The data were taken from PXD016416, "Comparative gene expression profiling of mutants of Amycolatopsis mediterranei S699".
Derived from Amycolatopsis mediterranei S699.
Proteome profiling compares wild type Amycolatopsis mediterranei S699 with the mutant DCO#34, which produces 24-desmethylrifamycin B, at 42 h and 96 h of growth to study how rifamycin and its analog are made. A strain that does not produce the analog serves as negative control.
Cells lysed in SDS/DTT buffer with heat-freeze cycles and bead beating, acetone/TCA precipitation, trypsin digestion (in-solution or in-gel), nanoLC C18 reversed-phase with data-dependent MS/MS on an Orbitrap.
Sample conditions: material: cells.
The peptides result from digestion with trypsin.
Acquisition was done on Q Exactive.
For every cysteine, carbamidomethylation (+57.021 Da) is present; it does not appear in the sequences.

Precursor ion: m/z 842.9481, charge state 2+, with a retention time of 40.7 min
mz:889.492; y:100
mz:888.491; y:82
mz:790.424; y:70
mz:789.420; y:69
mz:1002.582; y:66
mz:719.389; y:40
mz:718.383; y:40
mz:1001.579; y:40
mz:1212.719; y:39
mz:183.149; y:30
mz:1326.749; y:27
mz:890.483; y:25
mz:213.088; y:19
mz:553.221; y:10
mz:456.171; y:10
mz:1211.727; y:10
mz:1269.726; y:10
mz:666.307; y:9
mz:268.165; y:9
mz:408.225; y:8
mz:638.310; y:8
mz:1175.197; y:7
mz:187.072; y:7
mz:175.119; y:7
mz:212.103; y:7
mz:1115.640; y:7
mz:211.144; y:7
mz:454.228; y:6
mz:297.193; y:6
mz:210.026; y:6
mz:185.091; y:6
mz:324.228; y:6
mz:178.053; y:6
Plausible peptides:
1) ETEGGPIIVAGSATLNR, probability 90%
Mods: none; Calculated monoisotopic mass: 1683.8792 Da; Precursor error: +1.5 ppm; Explained intensity: 58%; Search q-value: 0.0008; Protein: Bacterial bifunctional deaminase-reductase C-terminal domain-containing protein (RAM_17445, A0A9R0NWK7); Organism: Amycolatopsis mediterranei; Measured neutral mass: 1683.882 Da; Order not fixed by the main ion series: E1-I7, G11-N16
Matched peaks:
ion	m/z
y1+	175.119
int. PI-CO	183.149
int. EG	187.072
int. PI	211.144
int. GGP	212.103
b2-H2O+	213.088
int. GPI	268.165
int. PII	324.228
b5-H2O+	456.171
b6-H2O+	553.221
b7-H2O+	666.307
y7+	718.383
y15-NH3++	719.389
y8+	789.420
y8+ M+1	790.424
y9+	888.491
y10+	1001.579